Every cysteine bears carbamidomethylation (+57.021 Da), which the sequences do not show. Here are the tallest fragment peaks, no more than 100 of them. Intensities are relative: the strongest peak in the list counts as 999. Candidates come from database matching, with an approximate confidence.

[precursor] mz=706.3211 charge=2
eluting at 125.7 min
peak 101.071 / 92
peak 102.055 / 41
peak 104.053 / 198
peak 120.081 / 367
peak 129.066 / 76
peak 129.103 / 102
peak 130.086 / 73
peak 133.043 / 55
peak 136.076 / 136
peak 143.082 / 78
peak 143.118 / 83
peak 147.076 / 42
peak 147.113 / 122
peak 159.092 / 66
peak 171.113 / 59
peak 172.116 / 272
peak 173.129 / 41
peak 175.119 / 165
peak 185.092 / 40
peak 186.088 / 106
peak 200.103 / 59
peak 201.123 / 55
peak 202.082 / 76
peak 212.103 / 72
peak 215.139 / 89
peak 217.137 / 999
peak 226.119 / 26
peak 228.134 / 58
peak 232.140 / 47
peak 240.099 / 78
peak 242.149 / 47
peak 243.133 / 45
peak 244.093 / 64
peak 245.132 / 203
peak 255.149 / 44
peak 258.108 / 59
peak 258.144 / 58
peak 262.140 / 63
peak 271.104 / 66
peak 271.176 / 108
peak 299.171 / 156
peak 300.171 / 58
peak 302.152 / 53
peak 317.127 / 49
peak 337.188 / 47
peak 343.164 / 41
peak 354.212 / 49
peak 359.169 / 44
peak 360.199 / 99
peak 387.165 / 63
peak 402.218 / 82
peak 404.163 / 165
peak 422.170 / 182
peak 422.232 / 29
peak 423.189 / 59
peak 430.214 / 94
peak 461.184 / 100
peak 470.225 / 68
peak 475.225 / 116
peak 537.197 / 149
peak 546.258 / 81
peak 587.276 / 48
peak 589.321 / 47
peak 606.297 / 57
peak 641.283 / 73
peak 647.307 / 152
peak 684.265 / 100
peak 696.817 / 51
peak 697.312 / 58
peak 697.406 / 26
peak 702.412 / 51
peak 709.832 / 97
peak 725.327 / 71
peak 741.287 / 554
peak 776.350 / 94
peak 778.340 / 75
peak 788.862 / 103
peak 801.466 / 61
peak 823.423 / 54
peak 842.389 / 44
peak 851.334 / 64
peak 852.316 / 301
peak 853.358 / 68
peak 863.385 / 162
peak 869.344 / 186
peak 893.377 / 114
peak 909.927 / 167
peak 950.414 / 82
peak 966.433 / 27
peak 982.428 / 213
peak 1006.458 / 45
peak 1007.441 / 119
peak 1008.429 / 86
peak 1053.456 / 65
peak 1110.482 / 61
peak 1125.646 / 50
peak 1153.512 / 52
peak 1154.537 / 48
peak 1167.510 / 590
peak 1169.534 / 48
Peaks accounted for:
- y1, 147.113
- y2, 262.140
- y3, 422.170
- y4, 537.197
- y5, 684.265
- y6, 741.287
- y7, 869.344
- y8, 982.428
- y9, 1053.456
- y10, 1110.482
- y11, 1167.510
- b2, 245.132
- b3, 302.152
- b4, 359.169
- b5, 430.214
- y1-H2O, 129.103
- y1-NH3, 130.086
- y3-H2O, 404.163
- y7-H2O, 851.334
- y7-NH3, 852.316
- a2, 217.137
- a5, 402.218
- parent-H2O++, 697.312
- internal GA, 129.066
- internal LG-CO, 143.118
- internal LG, 171.113
- internal QG, 186.088
- internal LGG, 228.134
- internal LQ, 242.149
- internal LQG, 299.171
- imm Q, 101.071
- imm M, 104.053
- imm F, 120.081
- imm C(cam), 133.043
Putative peptide: MLGGALQGFDCDK
Match confidence: firm
Chemical formula: C59H94N16O20S2 | Monoisotopic mass: 1410.6272 Da | Bond coverage: 11 of 12 | Protein match: Annexin A10 (ANXA10, Q9UJ72) | Residues: 25-37 | Organism: Homo sapiens | Observed mass: 1410.628 Da

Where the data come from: The sample analysed here came from Homo sapiens. Experimental condition: material: colorectal tissue, microdissected cells (FFPE); clinical group: cancer. Fragmentation type: HCD.